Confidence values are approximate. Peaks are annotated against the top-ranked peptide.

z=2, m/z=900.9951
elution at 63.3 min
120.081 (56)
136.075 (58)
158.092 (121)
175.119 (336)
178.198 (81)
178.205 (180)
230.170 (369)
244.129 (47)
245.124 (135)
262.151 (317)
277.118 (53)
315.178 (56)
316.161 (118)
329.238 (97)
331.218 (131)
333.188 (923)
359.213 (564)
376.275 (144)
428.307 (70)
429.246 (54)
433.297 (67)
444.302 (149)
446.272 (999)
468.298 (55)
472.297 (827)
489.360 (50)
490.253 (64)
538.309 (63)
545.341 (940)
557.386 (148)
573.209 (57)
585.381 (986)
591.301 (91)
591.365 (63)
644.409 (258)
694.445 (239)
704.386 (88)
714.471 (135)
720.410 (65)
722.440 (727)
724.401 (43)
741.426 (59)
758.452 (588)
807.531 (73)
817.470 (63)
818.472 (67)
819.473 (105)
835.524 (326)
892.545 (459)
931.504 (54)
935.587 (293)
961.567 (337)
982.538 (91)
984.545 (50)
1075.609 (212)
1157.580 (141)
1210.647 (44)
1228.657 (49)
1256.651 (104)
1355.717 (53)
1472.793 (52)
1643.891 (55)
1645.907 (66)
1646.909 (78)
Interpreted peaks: 175.119 is y1; 262.151 is y2; 333.188 is y3; 446.272 is y4; 545.341 is y5; 644.409 is y6; 758.452 is y7; 359.213 is b1; 472.297 is b2; 585.381 is b3; 722.440 is b4; 835.524 is b5; 892.545 is b6; 1157.580 is b8; 1256.651 is b9; 1355.717 is b10; 158.092 is y1-NH3; 245.124 is y2-NH3; 315.178 is y3-H2O; 316.161 is y3-NH3; 429.246 is y4-NH3; 741.426 is y7-NH3; 331.218 is a1; 444.302 is a2; 557.386 is a3; 694.445 is a4; 807.531 is a5; 1228.657 is a9; 230.170 is intact tag
Matches:
#1 (+229.16)-ELLHLGC(+47.98)NVVIASR (fairly confident)
Modified residues: a TMT 6/10/11-plex tag on the N-terminus and trioxidation on C7
Elemental formula: C74[13C]4H134N21[15N]O24S
Calculated monoisotopic mass: 1799.9767 Da
Error: -0.6 ppm
From protein: Peroxisomal trans-2-enoyl-CoA reductase (Pecr, Q99MZ7)
Position in protein: 37-50
Observed mass: 1799.976 Da
Residues whose order the peaks leave open: none

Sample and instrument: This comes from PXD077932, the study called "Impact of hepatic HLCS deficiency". The biological source of the sample is Mus musculus. Sample details: run type: fraction series; material: liver; genotype: Hlcs floxed; time: 24 h fasted; tmt mix: eGFP-injected control and iCre-injected Hlcs liver knockout; fraction: 5. Proteins were cut into peptides with trypsin. Instrument: Orbitrap Fusion Lumos; fragmentation: HCD.